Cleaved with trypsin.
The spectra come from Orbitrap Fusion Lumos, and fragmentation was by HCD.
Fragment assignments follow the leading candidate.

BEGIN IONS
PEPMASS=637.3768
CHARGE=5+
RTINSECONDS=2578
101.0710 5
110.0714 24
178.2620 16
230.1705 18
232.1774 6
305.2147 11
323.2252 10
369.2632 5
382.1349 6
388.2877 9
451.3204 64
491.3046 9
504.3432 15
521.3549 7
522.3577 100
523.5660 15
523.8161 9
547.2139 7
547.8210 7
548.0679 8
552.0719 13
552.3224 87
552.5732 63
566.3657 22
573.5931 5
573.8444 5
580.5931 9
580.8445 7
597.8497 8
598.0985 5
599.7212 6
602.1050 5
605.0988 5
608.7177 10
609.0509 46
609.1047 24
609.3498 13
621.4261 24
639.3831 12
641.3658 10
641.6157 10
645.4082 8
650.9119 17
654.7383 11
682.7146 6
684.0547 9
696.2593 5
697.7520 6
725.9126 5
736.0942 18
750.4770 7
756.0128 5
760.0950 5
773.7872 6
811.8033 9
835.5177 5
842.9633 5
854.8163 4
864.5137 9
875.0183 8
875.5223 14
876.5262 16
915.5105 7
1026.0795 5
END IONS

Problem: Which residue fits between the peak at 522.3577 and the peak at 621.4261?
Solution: Gap: 99.0684 | Match: valine (V) | Residue mass: 99.0684

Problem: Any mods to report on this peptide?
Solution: Yes, modified as follows: a TMTpro tag on the N-terminus, a TMTpro tag on K1, a TMTpro tag on K4 and a TMTpro tag on K17.

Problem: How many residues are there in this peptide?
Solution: Peptide length = 17 residues.

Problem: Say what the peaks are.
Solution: {"451.3204": "y1 +K(tmtpro)", "522.3577": "y2 +A", "621.4261": "y3 +V", "864.5137": "y5 +NE", "369.2632": "b1 2+ +(tmtpro)-K(tmtpro)", "756.0128": "b5 2+", "504.3432": "b5 3+", "566.3657": "b7 3+ +GE", "609.0509": "b8 3+ +Q", "654.7383": "b9 3+ +H", "697.7520": "b10 3+ +E", "736.0942": "b11 3+ +D", "773.7872": "b12 3+ +L", "811.8033": "b13 3+ +N", "854.8163": "b14 3+ +E", "382.1349": "internal HED", "101.0710": "imm(Q)", "110.0714": "imm(H)", "305.2147": "cleaved tag"}

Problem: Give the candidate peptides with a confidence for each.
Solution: {"(tmtpro)-K(tmtpro)IIK(tmtpro)DGEQHEDLNEVAK(tmtpro)": "99%"}

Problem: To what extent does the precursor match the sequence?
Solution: Theory gives m/z 637.3763; the error is then +0.7 ppm.

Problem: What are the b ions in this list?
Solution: b1, b5, b7, b8, b9, b10, b11, b12, b13 and b14.